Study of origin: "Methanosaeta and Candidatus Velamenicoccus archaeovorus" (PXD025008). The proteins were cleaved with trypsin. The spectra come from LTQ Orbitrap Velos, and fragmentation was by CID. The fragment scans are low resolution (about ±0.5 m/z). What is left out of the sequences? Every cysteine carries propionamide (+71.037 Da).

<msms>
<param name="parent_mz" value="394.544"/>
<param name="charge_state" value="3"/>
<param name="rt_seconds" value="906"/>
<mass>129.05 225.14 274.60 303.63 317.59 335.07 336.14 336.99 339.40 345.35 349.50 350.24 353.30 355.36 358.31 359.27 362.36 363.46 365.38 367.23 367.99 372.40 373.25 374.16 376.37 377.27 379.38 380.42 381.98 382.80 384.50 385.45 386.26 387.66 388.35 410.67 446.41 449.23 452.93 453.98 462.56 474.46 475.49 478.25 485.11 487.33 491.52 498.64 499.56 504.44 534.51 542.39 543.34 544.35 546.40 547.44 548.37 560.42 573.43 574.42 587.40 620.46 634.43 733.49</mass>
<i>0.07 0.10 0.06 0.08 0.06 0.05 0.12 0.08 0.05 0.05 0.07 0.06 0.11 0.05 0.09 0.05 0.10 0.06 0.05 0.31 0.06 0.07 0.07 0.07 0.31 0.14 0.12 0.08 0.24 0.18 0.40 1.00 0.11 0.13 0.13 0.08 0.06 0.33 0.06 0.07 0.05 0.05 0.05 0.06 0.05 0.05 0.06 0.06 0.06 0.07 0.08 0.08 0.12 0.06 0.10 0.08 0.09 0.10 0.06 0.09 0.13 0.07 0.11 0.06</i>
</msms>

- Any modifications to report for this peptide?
  None.

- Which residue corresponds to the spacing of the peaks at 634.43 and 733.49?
  Subtraction gives 99.06, which matches the residue mass of valine (V) (99.07).

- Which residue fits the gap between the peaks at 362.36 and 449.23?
  The gap equals 86.87 and corresponds to serine (S), which has a residue mass of 87.03.

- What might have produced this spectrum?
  {"AKAESFVSGASK": "95%"}

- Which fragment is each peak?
  362.36: y4, 449.23: y5, 548.37: y6, 487.33: b5, 634.43: b6, 733.49: b7, 367.23: b7²⁺, 358.31: b7-H2O²⁺

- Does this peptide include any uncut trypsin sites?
  The sequence shows 1: after K2.

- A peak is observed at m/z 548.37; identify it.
  Peak at m/z 548.37, assigned y6: the last 6 residues (VSGASK), charge 1+.

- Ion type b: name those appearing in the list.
  b5, b6 and b7.